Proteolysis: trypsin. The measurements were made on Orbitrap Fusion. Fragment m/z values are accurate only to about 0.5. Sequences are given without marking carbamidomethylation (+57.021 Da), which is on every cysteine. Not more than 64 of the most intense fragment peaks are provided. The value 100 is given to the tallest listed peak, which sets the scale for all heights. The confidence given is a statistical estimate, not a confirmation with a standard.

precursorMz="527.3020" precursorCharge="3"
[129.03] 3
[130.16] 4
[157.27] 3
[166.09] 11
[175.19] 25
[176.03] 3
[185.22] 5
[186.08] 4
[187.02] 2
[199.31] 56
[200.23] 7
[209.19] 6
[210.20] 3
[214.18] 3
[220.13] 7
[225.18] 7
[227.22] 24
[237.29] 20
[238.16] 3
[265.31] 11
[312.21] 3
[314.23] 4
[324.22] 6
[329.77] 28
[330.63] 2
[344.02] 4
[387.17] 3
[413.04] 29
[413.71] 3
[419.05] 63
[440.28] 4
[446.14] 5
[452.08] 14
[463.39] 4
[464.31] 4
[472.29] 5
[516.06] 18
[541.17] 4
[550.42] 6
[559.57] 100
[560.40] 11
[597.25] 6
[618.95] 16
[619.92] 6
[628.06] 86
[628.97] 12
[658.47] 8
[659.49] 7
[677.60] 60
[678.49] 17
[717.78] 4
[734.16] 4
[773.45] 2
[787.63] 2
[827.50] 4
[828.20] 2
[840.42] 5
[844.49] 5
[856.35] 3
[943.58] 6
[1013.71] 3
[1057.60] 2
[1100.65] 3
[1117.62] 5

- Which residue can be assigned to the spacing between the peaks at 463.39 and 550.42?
  Gap of 87.03 observed, consistent with residue mass 87.03 for serine (S).

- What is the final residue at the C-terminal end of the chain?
  The residue is arginine (R).

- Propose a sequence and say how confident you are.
  LIVHSSVADEVVRR - 0.99

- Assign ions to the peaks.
  166.09: y2++; 175.19: y1; 199.31: a2; 209.19: b2-H2O; 227.22: b2; 265.31: y4++; 314.23: y2-NH3; 329.77: y5++; 419.05: y11+++; 452.08: y12+++; 463.39: b4; 472.29: y8++; 516.06: y9++; 550.42: b5; 559.57: y10++; 618.95: y11-H2O++; 628.06: y11++; 658.47: y5; 677.60: y12++; 734.16: y13++; 773.45: y6; 844.49: y7; 943.58: y8; 1117.62: y10

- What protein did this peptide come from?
  aldehyde dehydrogenase (NAD(+)) (pcd, I7G4T8), residues 322 to 335.

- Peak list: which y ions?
  y1, y2, y4, y5, y6, y7, y8, y9, y10, y11, y12 and y13.